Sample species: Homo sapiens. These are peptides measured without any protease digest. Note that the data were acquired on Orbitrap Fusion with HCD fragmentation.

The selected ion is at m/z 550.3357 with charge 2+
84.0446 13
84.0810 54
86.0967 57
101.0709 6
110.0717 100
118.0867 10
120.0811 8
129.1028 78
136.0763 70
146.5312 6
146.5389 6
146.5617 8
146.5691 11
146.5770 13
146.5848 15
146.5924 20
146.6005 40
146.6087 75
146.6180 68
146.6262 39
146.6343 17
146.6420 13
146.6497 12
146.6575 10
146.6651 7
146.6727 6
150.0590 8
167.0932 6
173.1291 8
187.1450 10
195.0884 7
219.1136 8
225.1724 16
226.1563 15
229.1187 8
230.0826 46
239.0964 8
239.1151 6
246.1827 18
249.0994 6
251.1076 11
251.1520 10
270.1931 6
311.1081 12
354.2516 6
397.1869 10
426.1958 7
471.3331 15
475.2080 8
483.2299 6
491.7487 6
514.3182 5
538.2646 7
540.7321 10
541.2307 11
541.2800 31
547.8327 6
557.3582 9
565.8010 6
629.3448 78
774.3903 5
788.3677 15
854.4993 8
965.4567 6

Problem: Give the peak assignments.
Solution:
118.0867	y1 +V
246.1827	y2 +K
471.3331	y4 +PK
270.1931	b2 +RL
514.3182	b4 +PF
629.3448	b5 +D
854.4993	b7 +PK
84.0810	Imm-K-NH3
86.0967	Imm-L/I
120.0811	Imm-F

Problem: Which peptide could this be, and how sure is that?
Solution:
1. RLPFDPKKV, probability 98%